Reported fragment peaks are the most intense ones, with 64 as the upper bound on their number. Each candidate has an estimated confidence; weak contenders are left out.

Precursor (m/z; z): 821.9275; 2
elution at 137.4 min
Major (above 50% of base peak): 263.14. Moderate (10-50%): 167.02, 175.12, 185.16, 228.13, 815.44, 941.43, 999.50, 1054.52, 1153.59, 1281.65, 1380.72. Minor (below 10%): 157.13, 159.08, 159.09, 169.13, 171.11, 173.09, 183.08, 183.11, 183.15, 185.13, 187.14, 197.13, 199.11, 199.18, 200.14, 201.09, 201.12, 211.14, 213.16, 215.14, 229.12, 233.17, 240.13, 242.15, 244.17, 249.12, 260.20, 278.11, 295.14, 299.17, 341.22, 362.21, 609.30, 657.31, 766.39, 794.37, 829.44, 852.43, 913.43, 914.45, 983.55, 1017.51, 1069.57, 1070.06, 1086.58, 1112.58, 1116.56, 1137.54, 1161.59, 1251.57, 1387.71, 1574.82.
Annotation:
* 263.14 = y2
* 362.21 = y3
* 185.13 = b2
* 657.31 = b6
* 794.37 = b7
* 941.43 = b8
* 1054.52 = b9
* 1153.59 = b10
* 1281.65 = b11
* 1380.72 = b12
* 157.13 = a2
* 169.13 = internal VP-CO
* 173.09 = internal AE-CO
* 183.08 = internal AE-H2O
* 185.16 = internal IV-CO
* 197.13 = internal VP
* 200.14 = internal VQ-CO
* 201.09 = internal AE
* 201.12 = internal EV-CO
* 213.16 = internal IV
* 228.13 = internal VQ
* 229.12 = internal EV
* 341.22 = internal IVQ
Call: LAEVEDHFIVQVPF [firm]
Modified residues: none | Monoisotopic mass: 1641.8403 Da | Explained intensity: 56% | Backbone bonds with an ion: 8 of 13 | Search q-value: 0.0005 | Protein's organism: Aquifex aeolicus | Measured neutral mass: 1641.840 Da | Cleavage: one end was not made by the enzyme | Order not fixed by the main ion series: L1-A2, E3-D6, P13-F14

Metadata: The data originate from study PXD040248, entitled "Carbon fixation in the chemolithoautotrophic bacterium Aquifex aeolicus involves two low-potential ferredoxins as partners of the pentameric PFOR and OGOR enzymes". The sample was obtained from Aquifex aeolicus. Experimental condition: strain: VF5; material: cells; medium: SME mineral medium with thiosulfate under H2/CO2; time: late exponential phase; extract: total protein extract (5% SDS), S-Trap digestion. Enzymatic digestion was performed using trypsin. Instrument used: Q Exactive. Fragmentation used: HCD.